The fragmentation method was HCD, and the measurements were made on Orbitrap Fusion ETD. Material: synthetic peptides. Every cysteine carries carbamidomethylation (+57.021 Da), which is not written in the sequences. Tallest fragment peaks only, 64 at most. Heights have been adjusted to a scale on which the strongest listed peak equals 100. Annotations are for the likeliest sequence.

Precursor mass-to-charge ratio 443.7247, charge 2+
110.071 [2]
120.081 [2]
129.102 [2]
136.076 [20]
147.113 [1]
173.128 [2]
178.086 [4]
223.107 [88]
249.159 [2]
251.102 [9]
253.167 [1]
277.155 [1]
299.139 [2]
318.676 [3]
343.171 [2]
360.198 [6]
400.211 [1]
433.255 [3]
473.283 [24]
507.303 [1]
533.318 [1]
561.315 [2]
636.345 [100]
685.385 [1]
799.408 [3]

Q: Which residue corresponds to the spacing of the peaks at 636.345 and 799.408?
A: For a gap of 163.063, the match is tyrosine (Y), with residue mass 163.063.

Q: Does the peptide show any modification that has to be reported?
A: No, none.

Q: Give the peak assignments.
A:
  360.198 y4
  473.283 y5
  636.345 y6
  318.676 y6 2+
  799.408 y7
  400.211 y7 2+
  251.102 b2
  343.171 y4-NH3
  223.107 a2
  249.159 int YL-CO
  277.155 int YL
  433.255 int YLR
  136.076 immonium Y

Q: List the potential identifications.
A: SYYLRGAG, 99%

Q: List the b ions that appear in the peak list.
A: b2.

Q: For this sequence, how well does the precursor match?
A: The theoretical value, m/z 443.7245, yields a relative error of +0.4 ppm.